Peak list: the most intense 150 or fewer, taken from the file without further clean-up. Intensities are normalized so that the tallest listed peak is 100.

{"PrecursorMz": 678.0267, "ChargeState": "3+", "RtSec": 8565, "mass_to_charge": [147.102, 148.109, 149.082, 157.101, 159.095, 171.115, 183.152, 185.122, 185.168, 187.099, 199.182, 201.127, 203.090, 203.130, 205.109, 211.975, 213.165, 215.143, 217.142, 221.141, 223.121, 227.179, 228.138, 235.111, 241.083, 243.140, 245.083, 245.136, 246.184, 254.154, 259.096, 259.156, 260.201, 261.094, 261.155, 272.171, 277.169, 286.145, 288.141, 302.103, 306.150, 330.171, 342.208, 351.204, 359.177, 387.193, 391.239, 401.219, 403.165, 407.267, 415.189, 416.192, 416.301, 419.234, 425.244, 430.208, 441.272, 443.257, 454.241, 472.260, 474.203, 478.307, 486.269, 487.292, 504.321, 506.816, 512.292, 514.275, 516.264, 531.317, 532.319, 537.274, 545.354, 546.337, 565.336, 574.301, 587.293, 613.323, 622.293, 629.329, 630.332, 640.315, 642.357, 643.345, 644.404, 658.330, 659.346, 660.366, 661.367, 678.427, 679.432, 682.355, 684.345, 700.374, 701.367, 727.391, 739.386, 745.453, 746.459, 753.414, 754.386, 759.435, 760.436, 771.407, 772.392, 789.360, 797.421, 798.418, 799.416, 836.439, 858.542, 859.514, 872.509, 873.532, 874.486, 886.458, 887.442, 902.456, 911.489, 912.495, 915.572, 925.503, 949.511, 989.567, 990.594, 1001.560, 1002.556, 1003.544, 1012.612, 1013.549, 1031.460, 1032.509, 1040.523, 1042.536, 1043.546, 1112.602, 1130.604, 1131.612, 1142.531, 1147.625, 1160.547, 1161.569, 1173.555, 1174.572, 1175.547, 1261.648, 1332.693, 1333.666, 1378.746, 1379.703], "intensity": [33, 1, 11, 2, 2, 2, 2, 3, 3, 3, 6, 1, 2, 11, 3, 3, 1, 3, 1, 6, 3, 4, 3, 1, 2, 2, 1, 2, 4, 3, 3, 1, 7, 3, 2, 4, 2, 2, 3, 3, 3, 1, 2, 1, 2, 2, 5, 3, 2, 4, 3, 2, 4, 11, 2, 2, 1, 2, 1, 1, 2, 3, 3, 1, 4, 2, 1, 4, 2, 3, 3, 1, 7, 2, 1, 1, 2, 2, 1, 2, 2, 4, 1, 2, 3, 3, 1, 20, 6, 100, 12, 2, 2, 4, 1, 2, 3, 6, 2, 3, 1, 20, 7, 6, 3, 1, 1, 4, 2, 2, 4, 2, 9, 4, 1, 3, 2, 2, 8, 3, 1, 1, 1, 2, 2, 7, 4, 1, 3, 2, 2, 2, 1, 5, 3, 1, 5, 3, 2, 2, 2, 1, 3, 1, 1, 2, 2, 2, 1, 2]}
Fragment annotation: imm W at 159.10, a2 at 199.18, b2 at 227.18, y2 at 246.18, int DEG at 302.10, int LDT at 330.17, b3 at 342.21, int TWA at 359.18, int DTW at 403.17, int DEGL at 415.19, b4-H2O at 425.24, b4 at 443.26, int DTWA at 474.20, b5 at 629.33, y6-H2O at 642.36, y6-NH3 at 643.35, y12-NH3++ at 658.33, y6 at 660.37, y6 isotope at 661.37, b6-H2O at 682.36, b6 at 700.37, b7-H2O at 753.41, y7 at 759.44, y7 isotope at 760.44, b7 at 771.41, y8 at 872.51, b8 at 902.46, y9 at 1001.56, y9 isotope at 1002.56, y10-H2O at 1112.60, y10 at 1130.60, y10 isotope at 1131.61, b10-H2O at 1142.53, b10 at 1160.55, y11 at 1261.65, y12 at 1332.69
Match: ILDTWAAMEELVDEGLVK - 99%
Modified residues: none; Error: +17.1 ppm; Explained intensity: 25%; Peptide ends: one end was not made by the enzyme; Order taken from the database: D13-L16, V17-K18

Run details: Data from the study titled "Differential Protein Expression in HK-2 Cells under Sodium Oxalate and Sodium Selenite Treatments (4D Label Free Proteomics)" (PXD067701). The specimen is from Homo sapiens. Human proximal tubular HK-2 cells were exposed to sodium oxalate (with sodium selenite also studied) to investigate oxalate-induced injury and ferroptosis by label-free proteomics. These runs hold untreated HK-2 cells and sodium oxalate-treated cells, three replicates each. Conditions of this sample: strain: HK-2; material: cells; treatment: sodium oxalate. The digest was prepared with trypsin. Run on Q Exactive, fragmented with HCD.